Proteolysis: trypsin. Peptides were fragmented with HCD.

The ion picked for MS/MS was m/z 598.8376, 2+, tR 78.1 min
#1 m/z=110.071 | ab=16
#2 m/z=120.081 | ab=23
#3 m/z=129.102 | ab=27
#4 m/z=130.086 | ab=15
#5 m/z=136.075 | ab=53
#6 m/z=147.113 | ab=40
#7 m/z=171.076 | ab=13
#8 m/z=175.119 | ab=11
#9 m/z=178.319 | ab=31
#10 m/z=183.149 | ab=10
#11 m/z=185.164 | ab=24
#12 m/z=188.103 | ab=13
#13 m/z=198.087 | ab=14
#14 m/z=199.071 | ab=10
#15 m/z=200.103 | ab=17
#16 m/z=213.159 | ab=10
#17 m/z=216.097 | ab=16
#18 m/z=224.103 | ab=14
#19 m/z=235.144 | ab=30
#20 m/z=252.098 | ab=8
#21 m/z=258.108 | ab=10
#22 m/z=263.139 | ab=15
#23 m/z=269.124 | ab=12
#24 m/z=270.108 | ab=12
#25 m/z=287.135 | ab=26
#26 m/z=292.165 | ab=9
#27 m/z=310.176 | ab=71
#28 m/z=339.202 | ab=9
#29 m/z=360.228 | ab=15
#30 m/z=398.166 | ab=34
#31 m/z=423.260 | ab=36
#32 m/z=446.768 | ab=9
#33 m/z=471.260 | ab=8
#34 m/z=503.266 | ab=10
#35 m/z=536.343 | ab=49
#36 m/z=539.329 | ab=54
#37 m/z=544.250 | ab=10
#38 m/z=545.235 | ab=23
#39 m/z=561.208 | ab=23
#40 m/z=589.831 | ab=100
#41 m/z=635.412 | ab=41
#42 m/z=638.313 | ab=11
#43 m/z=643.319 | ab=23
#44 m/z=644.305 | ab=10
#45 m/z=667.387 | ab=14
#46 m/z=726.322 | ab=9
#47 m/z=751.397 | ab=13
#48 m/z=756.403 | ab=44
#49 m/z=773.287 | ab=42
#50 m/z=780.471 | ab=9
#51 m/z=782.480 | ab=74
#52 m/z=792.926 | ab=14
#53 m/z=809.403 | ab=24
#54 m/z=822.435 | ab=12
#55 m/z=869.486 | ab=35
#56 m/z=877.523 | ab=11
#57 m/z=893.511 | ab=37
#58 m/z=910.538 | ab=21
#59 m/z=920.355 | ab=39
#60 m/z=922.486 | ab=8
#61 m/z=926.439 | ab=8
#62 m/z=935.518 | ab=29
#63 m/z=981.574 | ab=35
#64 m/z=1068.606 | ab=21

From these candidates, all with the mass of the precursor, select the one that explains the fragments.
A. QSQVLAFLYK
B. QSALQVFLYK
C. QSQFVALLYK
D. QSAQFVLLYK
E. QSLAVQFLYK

D = QSAQFVLLYK. Number of matched b and y ions: 6 for A, 8 for B, 7 for C, 11 for D and 6 for E.

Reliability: high, 99%
Assignments: 147.113 = y1 | 310.176 = y2 | 423.260 = y3 | 536.343 = y4 | 635.412 = y5 | 782.480 = y6 | 910.538 = y7 | 981.574 = y8 | 1068.606 = y9 | 216.097 = b2 | 287.135 = b3 | 129.102 = y1-H2O | 130.086 = y1-NH3 | 292.165 = y2-H2O | 893.511 = y7-NH3 | 198.087 = b2-H2O | 199.071 = b2-NH3 | 269.124 = b3-H2O | 270.108 = b3-NH3 | 398.166 = b4-NH3 | 544.250 = b5-H2O | 545.235 = b5-NH3 | 643.319 = b6-H2O | 644.305 = b6-NH3 | 756.403 = b7-H2O | 869.486 = b8-H2O | 188.103 = a2 | 589.831 = parent-H2O^2 | 185.164 = internal VL-CO | 200.103 = internal AQ | 213.159 = internal VL | 360.228 = internal FVL | 120.081 = imm F | 136.075 = imm Y
Probable co-eluting peptide: RC(+57.02)EDPDFPLQPPIGR (3+, m/z 599.63): 175.119 = y1 | 539.329 = y5 | 561.208 = b4 | 667.387 = y6 | 773.287 = b6 | 780.471 = y7 | 877.523 = y8 | 920.355 = b7